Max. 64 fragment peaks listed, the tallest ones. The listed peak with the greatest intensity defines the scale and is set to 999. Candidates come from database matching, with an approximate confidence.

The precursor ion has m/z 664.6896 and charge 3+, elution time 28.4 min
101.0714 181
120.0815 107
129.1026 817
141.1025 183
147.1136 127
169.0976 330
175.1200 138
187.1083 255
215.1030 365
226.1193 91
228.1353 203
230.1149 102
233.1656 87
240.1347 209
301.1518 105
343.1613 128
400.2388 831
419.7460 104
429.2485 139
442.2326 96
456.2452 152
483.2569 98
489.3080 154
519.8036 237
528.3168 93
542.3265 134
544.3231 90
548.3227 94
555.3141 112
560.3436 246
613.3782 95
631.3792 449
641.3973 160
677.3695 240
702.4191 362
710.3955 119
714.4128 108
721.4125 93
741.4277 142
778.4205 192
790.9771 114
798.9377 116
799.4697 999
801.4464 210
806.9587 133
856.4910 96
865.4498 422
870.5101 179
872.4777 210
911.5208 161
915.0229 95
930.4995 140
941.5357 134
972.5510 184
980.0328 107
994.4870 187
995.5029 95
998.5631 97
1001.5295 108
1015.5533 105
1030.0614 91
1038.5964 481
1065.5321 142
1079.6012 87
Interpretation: VKTQAIQSAAESTEM[+15.9949]LLR (99%)
Modifications: oxidation on M15; Elemental formula: C83H146N24O30S; Error: +5.6 ppm; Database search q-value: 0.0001; Residues whose order the peaks leave open: V1-A5, Q7-S8, M15-L17
Fragment matches: 175.1200 is y1 +R, 548.3227 is y4 +M[+15.9949]LL, 677.3695 is y5 +E, 778.4205 is y6 +T, 865.4498 is y7 +S, 994.4870 is y8 +E, 1065.5321 is y9 +A, 528.3168 is b5, 641.3973 is b6 +I, 856.4910 is b8 +QS, 998.5631 is b10 +AA, 801.4464 is y7-CH4SO, 930.4995 is y8-CH4SO, 1001.5295 is y9-CH4SO, 419.7460 is b8-H2O²⁺, 555.3141 is b11-H2O²⁺, 101.0714 is imm(Q)
Likely interfering peptide: VDVQLLKDGKVVASKFDTVDKPAAPAAATQLK (5+), giving 147.1136 is y1, 215.1030 is b2, 442.2326 is b4, 489.3080 is y4, 560.3436 is y5, 631.3792 is y6, 702.4191 is y7, 799.4697 is y8, 870.5101 is y9, 911.5208 is b8, 1038.5964 is y11

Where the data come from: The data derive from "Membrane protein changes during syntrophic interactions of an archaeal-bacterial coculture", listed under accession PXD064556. Organisms in this study: Nitratidesulfovibrio vulgaris str. Hildenborough and Methanococcus maripaludis S2. Proteins were digested with trypsin. Fragmentation by HCD; spectra measured on Orbitrap Exploris 480.